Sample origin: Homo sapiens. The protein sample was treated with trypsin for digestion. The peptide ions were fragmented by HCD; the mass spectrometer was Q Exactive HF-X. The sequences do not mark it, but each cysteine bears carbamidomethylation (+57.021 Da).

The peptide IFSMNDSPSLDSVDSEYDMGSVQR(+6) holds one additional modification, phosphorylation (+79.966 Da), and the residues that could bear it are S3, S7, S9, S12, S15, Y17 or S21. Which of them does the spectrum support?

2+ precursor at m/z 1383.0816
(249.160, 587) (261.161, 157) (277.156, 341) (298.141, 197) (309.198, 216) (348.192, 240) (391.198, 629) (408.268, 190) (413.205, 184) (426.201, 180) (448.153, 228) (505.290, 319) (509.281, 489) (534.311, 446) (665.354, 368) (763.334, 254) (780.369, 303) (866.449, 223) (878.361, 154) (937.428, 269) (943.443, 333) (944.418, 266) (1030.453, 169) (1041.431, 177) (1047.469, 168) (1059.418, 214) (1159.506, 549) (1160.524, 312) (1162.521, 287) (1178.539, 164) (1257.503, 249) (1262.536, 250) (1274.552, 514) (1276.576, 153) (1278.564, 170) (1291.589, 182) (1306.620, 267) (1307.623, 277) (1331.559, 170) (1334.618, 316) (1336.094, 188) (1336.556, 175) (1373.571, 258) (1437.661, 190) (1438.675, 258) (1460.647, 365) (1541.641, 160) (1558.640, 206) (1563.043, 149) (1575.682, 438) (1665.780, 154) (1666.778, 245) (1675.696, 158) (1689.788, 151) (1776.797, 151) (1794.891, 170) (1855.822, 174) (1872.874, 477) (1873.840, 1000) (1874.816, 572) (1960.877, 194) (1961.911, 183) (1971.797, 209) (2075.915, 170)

The location is S21: IFSMNDSPSLDSVDSEYDMGS(ph)VQR(+6). It is S21, and not Y17, that fits y6 at 763.334 and y7 at 878.361. Checked against y6 at 763.334, y7 at 878.361 and y8 at 1041.431: S21 fits, no fit for S15. y6 at 763.334, y8 at 1041.431 and y10 at 1257.503 can be matched with the modification on S21, but not with it on S12.

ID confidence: 99%
Annotated peaks: 1159.506 y10-H3PO4; 1274.552 y11-H3PO4; 1872.874 y17-H3PO4; 534.311 y5-H3PO4; 1575.682 y14-H3PO4; 665.354 y6-H3PO4; 1460.647 y13-H3PO4; 943.443 y8-H3PO4; 1160.524 y21-H3PO4++; 780.369 y7-H3PO4; 763.334 y6; 1257.503 y10; 348.192 b3; 448.153 int(SMND); 309.198 y2; 1558.640 y13; 408.268 y3; 413.205 int(PSLD); 1041.431 y8; 261.161 b2; 878.361 y7; 1276.576 b12-H2O